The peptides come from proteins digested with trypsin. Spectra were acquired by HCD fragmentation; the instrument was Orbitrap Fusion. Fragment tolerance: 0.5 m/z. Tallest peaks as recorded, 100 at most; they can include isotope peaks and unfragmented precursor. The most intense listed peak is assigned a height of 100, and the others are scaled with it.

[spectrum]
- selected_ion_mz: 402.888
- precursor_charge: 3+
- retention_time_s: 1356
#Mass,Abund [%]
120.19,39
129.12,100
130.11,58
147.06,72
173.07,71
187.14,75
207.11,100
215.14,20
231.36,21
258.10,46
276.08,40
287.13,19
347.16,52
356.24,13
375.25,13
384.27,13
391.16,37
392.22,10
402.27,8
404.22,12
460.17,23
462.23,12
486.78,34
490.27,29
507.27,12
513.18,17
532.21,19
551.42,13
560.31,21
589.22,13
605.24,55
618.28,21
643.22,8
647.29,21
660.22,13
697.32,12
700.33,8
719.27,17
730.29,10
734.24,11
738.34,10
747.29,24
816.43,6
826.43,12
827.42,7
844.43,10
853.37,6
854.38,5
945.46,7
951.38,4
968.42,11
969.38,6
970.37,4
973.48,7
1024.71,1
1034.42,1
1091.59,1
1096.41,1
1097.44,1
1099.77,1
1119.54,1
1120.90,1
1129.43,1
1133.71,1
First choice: SFRVQELAEK
Estimated confidence: very strong, 99%
Molecular formula: C53H87N15O17 | Calculated mass: 1205.6404 Da | Matched intensity: 54% | Cleavages seen: 9 of 9 | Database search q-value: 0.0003 | Neutral mass: 1205.642 Da
Fragment matches:
  147.06 y1
  276.08 y2
  347.16 y3
  460.17 y4
  589.22 y5
  816.43 y7
  486.78 y8^2+
  1119.54 y9
  560.31 y9^2+
  391.16 b3
  490.27 b4
  618.28 b5
  747.29 b6
  129.12 y1-H2O
  258.10 y2-H2O
  700.33 y6-NH3
  551.42 y9-H2O^2+
  730.29 b6-NH3
  207.11 a2
  462.23 a4
  120.19 imm(F)
  392.22 b3 M+1